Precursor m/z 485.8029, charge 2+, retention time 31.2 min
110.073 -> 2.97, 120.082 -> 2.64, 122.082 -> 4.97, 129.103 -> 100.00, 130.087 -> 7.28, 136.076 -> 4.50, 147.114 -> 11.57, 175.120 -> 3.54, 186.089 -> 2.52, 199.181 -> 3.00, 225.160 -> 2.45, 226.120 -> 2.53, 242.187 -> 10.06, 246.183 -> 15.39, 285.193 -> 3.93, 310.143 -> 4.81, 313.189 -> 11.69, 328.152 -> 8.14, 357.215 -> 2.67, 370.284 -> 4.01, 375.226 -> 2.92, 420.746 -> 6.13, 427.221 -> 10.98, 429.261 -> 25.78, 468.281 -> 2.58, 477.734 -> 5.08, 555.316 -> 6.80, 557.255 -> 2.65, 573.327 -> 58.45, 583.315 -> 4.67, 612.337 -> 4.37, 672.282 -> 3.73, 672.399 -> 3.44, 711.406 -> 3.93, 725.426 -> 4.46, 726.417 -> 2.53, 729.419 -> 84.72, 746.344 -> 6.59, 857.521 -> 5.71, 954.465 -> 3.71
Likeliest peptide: LKGVPTEVK, 99%
Modified residues: none
Calculated monoisotopic mass: 969.5859 Da
Share of listed intensity explained: 83%
Organism: Homo sapiens
Neutral mass: 969.591 Da
Fragment matches: 129.103 = y1-H2O | 729.419 = y7 | 573.327 = y5 | 429.261 = y8(2+) | 246.183 = y2 | 147.114 = y1 | 427.221 = int(VPTE) | 242.187 = b2 | 328.152 = int(PTE) | 130.087 = y1-NH3 | 555.316 = y5-H2O | 420.746 = y8-NH3(2+) | 857.521 = y8 | 310.143 = int(PTE-H2O) | 725.426 = b7 | 285.193 = int(KGV) | 711.406 = y7-H2O | 672.399 = y6 | 375.226 = y3 | 357.215 = y3-H2O | 225.160 = b2-NH3

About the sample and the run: Sampled organism(s): Homo sapiens. MS2 fragmentation method: HCD.